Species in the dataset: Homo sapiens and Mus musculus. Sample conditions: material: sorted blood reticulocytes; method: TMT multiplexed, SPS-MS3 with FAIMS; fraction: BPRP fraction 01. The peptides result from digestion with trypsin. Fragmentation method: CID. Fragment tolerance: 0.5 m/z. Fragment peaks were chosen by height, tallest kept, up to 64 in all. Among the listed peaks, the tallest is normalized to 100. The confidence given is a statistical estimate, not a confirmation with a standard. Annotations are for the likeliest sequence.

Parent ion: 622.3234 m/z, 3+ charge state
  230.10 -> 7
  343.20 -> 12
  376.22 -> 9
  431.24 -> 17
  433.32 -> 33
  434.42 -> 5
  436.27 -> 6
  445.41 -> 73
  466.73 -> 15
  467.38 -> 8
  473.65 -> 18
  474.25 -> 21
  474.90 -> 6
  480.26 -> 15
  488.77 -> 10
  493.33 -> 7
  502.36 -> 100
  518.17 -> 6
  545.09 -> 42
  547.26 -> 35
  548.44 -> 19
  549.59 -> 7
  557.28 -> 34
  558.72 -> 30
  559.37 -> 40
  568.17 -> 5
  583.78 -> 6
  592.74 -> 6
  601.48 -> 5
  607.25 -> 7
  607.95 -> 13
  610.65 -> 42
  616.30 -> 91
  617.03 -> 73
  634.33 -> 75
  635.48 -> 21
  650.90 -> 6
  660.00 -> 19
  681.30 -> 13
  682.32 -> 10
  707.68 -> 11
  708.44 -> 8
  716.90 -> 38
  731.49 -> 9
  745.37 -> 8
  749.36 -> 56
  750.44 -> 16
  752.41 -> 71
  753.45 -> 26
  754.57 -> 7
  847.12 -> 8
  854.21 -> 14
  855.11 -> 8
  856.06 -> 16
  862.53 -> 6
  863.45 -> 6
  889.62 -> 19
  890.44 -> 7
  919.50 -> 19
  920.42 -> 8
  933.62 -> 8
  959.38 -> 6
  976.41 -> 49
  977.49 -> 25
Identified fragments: {"376.22": "y1 +K(tmt)", "433.32": "y2 +G", "547.26": "y3 +N", "634.33": "y4 +S", "749.36": "y5 +D", "862.53": "y6 +L", "919.50": "y7 +G", "976.41": "y8 +G", "488.77": "y8^2", "557.28": "y9^2 +H", "592.74": "y10^2 +A", "431.24": "b2 +(tmt)-NS", "518.17": "b3 +S", "681.30": "b4 +Y", "752.41": "b5 +A", "445.41": "b6^2 +H", "473.65": "b7^2 +G", "502.36": "b8^2 +G", "558.72": "b9^2 +L", "660.00": "b11^2 +DS", "716.90": "b12^2 +N", "745.37": "b13^2 +G", "583.78": "y10-H2O^2", "493.33": "b8-H2O^2", "607.25": "b10-H2O^2", "650.90": "b11-H2O^2", "434.42": "y2 M+1", "635.48": "y4 M+1", "750.44": "y5 M+1", "753.45": "b5 M+1", "920.42": "y7 M+1", "977.49": "y8 M+1"}
What it could be:
#1 (tmt)-NSSYAHGGLDSNGK(tmt): 0.99
Mods: a TMT 6/10/11-plex tag on the N-terminus and a TMT 6/10/11-plex tag on K14; Bonds covered: 12 of 13; Organism: Mus musculus; Measured neutral mass: 1863.948 Da